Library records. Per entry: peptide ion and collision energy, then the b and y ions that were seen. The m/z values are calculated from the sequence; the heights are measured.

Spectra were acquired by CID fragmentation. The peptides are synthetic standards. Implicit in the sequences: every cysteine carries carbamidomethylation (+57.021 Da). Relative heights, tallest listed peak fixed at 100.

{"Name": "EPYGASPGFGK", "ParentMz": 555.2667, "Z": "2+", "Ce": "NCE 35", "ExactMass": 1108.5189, "peaks": [[204.13, 7, "y_2"], [227.10, 1, "b_2"], [253.14, 1, "y_5++"], [296.66, 1, "y_6++"], [332.18, 1, "y_7++"], [351.20, 3, "y_3"], [360.69, 1, "y_8++"], [390.17, 1, "b_3"], [408.22, 2, "y_4"], [442.22, 54, "y_9++"], [447.19, 1, "b_4"], [490.75, 1, "y_10++"], [505.28, 48, "y_5"], [518.22, 1, "b_5"], [592.31, 100, "y_6"], [605.26, 1, "b_6"], [663.35, 9, "y_7"], [702.31, 1, "b_7"], [720.37, 15, "y_8"], [759.33, 1, "b_8"], [883.43, 6, "y_9"], [906.40, 1, "b_9"], [963.42, 1, "b_10"], [980.48, 1, "y_10"]]}

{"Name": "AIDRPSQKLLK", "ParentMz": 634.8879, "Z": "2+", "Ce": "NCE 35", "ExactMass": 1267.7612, "peaks": [[185.13, 2, "b_2"], [260.20, 14, "y_2"], [277.16, 2, "b_5++"], [300.16, 5, "b_3"], [315.22, 2, "y_5++"], [373.28, 14, "y_3"], [407.26, 3, "y_7++"], [448.75, 7, "b_8++"], [456.26, 22, "b_4"], [485.31, 42, "y_8++"], [501.38, 5, "y_4"], [505.29, 61, "b_9++"], [542.83, 13, "y_9++"], [553.31, 13, "b_5"], [561.84, 100, "b_10++"], [599.37, 14, "y_10++"], [629.43, 1, "y_5"], [640.34, 3, "b_6"], [716.47, 1, "y_6"], [768.40, 20, "b_7"], [813.52, 11, "y_7"], [896.49, 38, "b_8"], [969.62, 2, "y_8"], [1009.58, 40, "b_9"], [1084.65, 2, "y_9"], [1122.66, 31, "b_10"]]}

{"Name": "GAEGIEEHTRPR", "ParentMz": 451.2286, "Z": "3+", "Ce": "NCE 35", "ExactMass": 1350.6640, "peaks": [[129.07, 2, "b_2"], [175.12, 2, "y_1"], [214.64, 1, "y_3++"], [258.11, 4, "b_3"], [265.16, 2, "y_4++"], [272.17, 3, "y_2"], [315.13, 4, "b_4"], [333.69, 3, "y_5++"], [398.21, 6, "y_6++"], [412.18, 2, "b_8++"], [428.21, 5, "b_5"], [428.27, 5, "y_3"], [462.71, 32, "b_9++"], [462.74, 32, "y_7++"], [519.28, 17, "y_8++"], [529.32, 2, "y_4"], [540.76, 1, "b_10++"], [547.79, 100, "y_9++"], [557.26, 2, "b_6"], [589.28, 2, "b_11++"], [612.31, 49, "y_10++"], [666.38, 1, "y_5"], [686.30, 1, "b_7"], [795.42, 1, "y_6"], [823.36, 1, "b_8"], [924.41, 1, "b_9"], [924.46, 1, "y_7"]]}

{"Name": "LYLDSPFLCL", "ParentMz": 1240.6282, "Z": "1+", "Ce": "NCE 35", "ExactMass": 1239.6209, "peaks": [[405.22, 2, "y_3"], [505.27, 1, "b_4"], [552.29, 2, "y_4"], [592.30, 2, "b_5"], [649.34, 24, "y_5"], [689.35, 1, "b_6"], [736.37, 8, "y_6"], [836.42, 9, "b_7"], [851.40, 3, "y_7"], [949.50, 25, "b_8"], [964.48, 5, "y_8"], [1109.53, 100, "b_9"], [1127.54, 18, "y_9"]]}

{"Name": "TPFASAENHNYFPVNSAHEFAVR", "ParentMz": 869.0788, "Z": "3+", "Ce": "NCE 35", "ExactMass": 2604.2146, "peaks": [[274.19, 1, "y_2"], [311.17, 9, "y_5++"], [345.22, 5, "y_3"], [346.18, 7, "b_3"], [379.70, 6, "y_6++"], [415.22, 4, "y_7++"], [417.21, 7, "b_4"], [478.22, 4, "b_9++"], [492.29, 19, "y_4"], [504.25, 11, "b_5"], [515.76, 13, "y_9++"], [535.24, 20, "b_10++"], [565.29, 9, "y_10++"], [575.28, 4, "b_6"], [613.82, 70, "y_11++"], [616.77, 32, "b_11++"], [621.34, 16, "y_5"], [687.35, 36, "y_12++"], [690.30, 26, "b_12++"], [704.33, 14, "b_7"], [738.83, 15, "b_13++"], [758.39, 43, "y_6"], [768.88, 12, "y_13++"], [788.36, 18, "b_14++"], [818.37, 8, "b_8"], [825.90, 19, "y_14++"], [829.43, 20, "y_7"], [888.90, 7, "b_16++"], [894.43, 16, "y_15++"], [916.46, 23, "y_8"], [924.42, 3, "b_17++"], [951.46, 22, "y_16++"], [955.43, 10, "b_9"], [992.95, 10, "b_18++"], [1015.98, 27, "y_17++"], [1030.51, 42, "y_9"], [1051.50, 63, "y_18++"], [1057.47, 12, "b_19++"], [1069.47, 8, "b_10"], [1095.01, 78, "y_19++"], [1129.57, 15, "y_10"], [1130.53, 50, "y_20++"], [1131.01, 50, "b_20++"], [1204.06, 48, "y_21++"], [1216.06, 15, "b_22++"], [1226.63, 100, "y_11"], [1232.53, 21, "b_11"], [1252.59, 8, "y_22++"], [1373.70, 18, "y_12"], [1379.60, 53, "b_12"], [1476.65, 4, "b_13"], [1536.76, 6, "y_13"], [1575.72, 2, "b_14"], [1650.80, 2, "y_14"], [1689.77, 1, "b_15"], [1776.80, 1, "b_16"], [1847.83, 3, "b_17"]]}

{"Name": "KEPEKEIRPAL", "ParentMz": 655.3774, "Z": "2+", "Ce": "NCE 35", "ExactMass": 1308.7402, "peaks": [[258.14, 2, "b_2"], [285.19, 1, "y_5++"], [300.19, 6, "y_3"], [349.71, 1, "y_6++"], [355.20, 5, "b_3"], [371.19, 1, "b_6++"], [413.76, 8, "y_7++"], [427.73, 1, "b_7++"], [456.29, 6, "y_4"], [478.28, 2, "y_8++"], [484.24, 6, "b_4"], [505.79, 2, "b_8++"], [526.81, 100, "y_9++"], [554.31, 2, "b_9++"], [569.38, 20, "y_5"], [591.33, 15, "y_10++"], [612.34, 5, "b_5"], [698.42, 12, "y_6"], [741.38, 4, "b_6"], [826.51, 14, "y_7"], [854.46, 3, "b_7"], [955.56, 3, "y_8"], [1010.56, 6, "b_8"], [1052.61, 54, "y_9"], [1181.65, 4, "y_10"]]}

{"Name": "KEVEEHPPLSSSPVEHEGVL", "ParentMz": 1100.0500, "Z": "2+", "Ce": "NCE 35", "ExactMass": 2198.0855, "peaks": [[357.21, 1, "b_3"], [417.23, 1, "y_4"], [486.26, 2, "b_4"], [554.29, 6, "y_5"], [615.30, 4, "b_5"], [617.31, 1, "b_11++"], [627.32, 1, "y_12++"], [660.83, 1, "b_12++"], [683.34, 2, "y_6"], [709.35, 1, "b_13++"], [724.38, 7, "y_14++"], [752.36, 46, "b_6"], [758.89, 1, "b_14++"], [782.40, 1, "y_7"], [823.41, 1, "b_15++"], [849.41, 5, "b_7"], [857.43, 1, "y_16++"], [879.46, 9, "y_8"], [891.94, 19, "b_16++"], [921.95, 3, "y_17++"], [946.46, 1, "b_8"], [956.46, 35, "b_17++"], [966.49, 5, "y_9"], [971.48, 11, "y_18++"], [984.97, 18, "b_18++"], [1034.50, 100, "b_19++"], [1036.00, 11, "y_19++"], [1053.52, 3, "y_10"], [1059.55, 8, "b_9"], [1140.55, 5, "y_11"], [1146.58, 4, "b_10"], [1233.61, 3, "b_11"], [1253.64, 2, "y_12"], [1320.64, 7, "b_12"], [1350.69, 8, "y_13"], [1417.70, 1, "b_13"], [1447.74, 71, "y_14"], [1516.76, 8, "b_14"], [1584.80, 8, "y_15"], [1645.81, 13, "b_15"], [1713.84, 3, "y_16"], [1782.87, 1, "b_16"], [1842.89, 1, "y_17"], [1911.91, 1, "b_17"], [1941.96, 1, "y_18"], [1968.93, 1, "b_18"]]}